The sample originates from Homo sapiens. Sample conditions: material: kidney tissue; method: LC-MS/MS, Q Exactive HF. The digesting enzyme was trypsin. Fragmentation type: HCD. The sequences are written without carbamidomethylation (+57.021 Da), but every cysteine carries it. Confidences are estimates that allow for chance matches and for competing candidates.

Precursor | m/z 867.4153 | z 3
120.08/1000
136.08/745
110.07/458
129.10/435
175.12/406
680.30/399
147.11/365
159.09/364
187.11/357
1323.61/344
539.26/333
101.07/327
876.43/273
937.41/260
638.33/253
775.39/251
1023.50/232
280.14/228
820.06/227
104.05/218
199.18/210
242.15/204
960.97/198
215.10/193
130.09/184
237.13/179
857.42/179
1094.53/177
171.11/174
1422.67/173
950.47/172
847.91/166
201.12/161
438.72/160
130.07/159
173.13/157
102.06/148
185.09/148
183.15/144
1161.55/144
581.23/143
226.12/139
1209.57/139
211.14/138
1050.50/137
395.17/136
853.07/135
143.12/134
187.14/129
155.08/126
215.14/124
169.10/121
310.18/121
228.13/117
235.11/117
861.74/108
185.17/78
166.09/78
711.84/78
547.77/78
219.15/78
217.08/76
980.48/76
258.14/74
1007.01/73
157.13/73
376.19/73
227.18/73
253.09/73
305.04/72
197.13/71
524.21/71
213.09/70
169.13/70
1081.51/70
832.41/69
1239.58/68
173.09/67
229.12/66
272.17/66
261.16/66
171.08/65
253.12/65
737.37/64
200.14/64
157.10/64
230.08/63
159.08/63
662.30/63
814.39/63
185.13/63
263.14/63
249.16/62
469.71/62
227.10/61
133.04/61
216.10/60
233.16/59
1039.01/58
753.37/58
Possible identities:
1) [Carbamyl]-VHDEGVWALQVNDAFTHVYSGGR (confidence 0.99)
Precursor error: +1.4 ppm; Share of listed intensity explained: 60%; Bond coverage: 19 of 22; Protein match: WD repeat-containing protein 48 (WDR48, Q8TAF3); Species: Homo sapiens; Observed mass: 2599.224 Da; Order not shown by the fragments: W7-A8, S20-G22
Ion assignments:
immonium F	120.08
immonium Y	136.08
immonium H	110.07
internal GV-CO	129.10
y1	175.12
b6	680.30
immonium W	159.09
y12	1323.61
y5	539.26
immonium Q	101.07
y8	876.43
b8	937.41
y6	638.33
y7	775.39
y9	1023.50
b2	280.14
y22³⁺	820.06
internal LQ	242.15
y17²⁺	960.97
internal HV	237.13
y10	1094.53
y13	1422.67
y8²⁺	438.72
immonium E	102.06
b10-NH3	1161.55
b5	581.23
y11	1209.57
b9	1050.50
b3	395.17
internal QV	228.13
precursor-NH3³⁺	861.74
y13²⁺	711.84
y10²⁺	547.77
internal AL-CO	157.13
y4	376.19
internal HD	253.09
b4	524.21
y15²⁺	832.41
internal QV-CO	200.14
internal GV	157.10
internal ND	230.08
y12²⁺	662.30
internal AL	185.13
internal VY	263.14
y19²⁺	1039.01